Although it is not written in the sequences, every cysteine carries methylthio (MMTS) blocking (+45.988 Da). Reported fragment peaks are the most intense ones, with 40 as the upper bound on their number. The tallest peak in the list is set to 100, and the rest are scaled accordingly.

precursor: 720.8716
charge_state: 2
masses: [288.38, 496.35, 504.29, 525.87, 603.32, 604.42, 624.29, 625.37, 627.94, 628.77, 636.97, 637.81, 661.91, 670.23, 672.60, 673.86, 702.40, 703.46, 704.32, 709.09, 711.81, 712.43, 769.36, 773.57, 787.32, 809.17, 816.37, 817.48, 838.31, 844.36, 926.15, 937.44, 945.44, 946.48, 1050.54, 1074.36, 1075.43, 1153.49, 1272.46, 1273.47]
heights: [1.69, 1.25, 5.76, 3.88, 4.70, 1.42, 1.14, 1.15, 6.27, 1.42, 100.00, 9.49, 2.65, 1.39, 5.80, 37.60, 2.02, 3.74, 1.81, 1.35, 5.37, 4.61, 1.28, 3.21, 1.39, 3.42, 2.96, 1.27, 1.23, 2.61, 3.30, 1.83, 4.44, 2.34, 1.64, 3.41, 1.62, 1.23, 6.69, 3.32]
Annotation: 504.29 [y4]; 603.32 [y5]; 702.40 [y6]; 816.37 [y7]; 945.44 [y8]; 1074.36 [y9]; 1272.46 [y11]; 636.97 [y11(2+)]; 672.60 [y12(2+)]; 838.31 [b8]; 937.44 [b9]; 1153.49 [b11]; 627.94 [y11-H2O(2+)]; 711.81 [parent-H2O(2+)]; 604.42 [y5 iso1]; 817.48 [y7 iso1]; 946.48 [y8 iso1]; 1075.43 [y9 iso1]; 1273.47 [y11 iso1]
Best match: PAPTEENVVSELR (near certain, 99%)
Elemental formula: C61H101N17O23 | Theoretical neutral mass: 1439.7256 Da | Precursor mass error: +2.1 ppm | Share of listed intensity explained: 64% | Bonds covered: 9 of 12 | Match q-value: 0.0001 | Protein match: Tudor domain-containing protein 7 (BEMITA_LOCUS7503, A0A9P0AC23) | Residues: 2-14

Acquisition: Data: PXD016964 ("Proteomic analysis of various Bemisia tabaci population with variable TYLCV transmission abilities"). The sample is from Bemisia tabaci. Experimental condition: material: whole adult insects; medium: cotton seedlings. Proteins were proteolysed with trypsin. Mass spectrometer used: LTQ Orbitrap Velos. Fragment m/z values are accurate only to about 0.5.